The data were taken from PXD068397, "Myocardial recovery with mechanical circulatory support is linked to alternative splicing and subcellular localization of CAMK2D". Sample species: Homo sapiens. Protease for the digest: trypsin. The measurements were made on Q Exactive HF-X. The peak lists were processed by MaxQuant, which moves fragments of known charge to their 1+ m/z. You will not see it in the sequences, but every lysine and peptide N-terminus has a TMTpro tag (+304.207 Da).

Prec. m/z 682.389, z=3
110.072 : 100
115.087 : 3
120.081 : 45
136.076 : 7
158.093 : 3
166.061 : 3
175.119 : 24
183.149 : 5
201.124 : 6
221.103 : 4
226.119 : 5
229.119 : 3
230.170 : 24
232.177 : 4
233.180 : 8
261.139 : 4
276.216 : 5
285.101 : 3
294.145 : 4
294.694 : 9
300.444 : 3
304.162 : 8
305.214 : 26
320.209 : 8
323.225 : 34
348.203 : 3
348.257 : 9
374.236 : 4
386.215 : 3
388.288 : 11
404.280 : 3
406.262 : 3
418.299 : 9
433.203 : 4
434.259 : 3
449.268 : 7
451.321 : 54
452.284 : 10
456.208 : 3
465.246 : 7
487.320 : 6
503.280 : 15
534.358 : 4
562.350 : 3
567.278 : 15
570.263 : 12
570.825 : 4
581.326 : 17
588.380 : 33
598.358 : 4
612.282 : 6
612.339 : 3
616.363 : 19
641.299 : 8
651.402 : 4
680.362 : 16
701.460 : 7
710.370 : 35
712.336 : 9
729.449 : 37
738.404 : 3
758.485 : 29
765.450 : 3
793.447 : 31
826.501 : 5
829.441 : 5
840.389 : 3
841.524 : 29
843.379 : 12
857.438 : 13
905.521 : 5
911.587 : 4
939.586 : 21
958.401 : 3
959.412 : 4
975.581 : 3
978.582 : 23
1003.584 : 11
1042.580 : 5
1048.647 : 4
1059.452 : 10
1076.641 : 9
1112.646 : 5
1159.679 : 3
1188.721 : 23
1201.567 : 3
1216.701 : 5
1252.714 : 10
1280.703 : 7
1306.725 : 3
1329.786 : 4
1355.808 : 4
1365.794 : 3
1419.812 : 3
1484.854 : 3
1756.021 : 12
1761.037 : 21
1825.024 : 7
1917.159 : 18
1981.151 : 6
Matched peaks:
  110.072 immonium H
  294.694 y2++
  305.214 tag ion
  348.203 int(PLH)
  451.321 y1
  503.280 b2-CH4SO
  567.278 b2
  570.825 b7++
  588.380 y2
  616.363 b3-CH4SO
  680.362 b3
  701.460 y3
  729.449 b4-CH4SO
  758.485 y4
  765.450 a4
  793.447 b4
  826.501 b5-CH4SO
  841.524 y5-CH4SO
  905.521 y5
  939.586 b6-CH4SO
  978.582 y6-CH4SO
  1003.584 b6
  1042.580 y6
  1076.641 b7-CH4SO
  1188.721 y8-CH4SO
  1252.714 y8
  1280.703 b9-CH4SO
  1365.794 y9
First choice: M(ox)DLLPLHM(ox)GLHK
Estimated probability: 0.99
Elemental formula: C79[13C]14H155N19[15N]4O23S2 | Share of listed intensity explained: 49% | Cleavages seen: 9 of 11 | Protein's organism: Homo sapiens | Observed mass: 2044.145 Da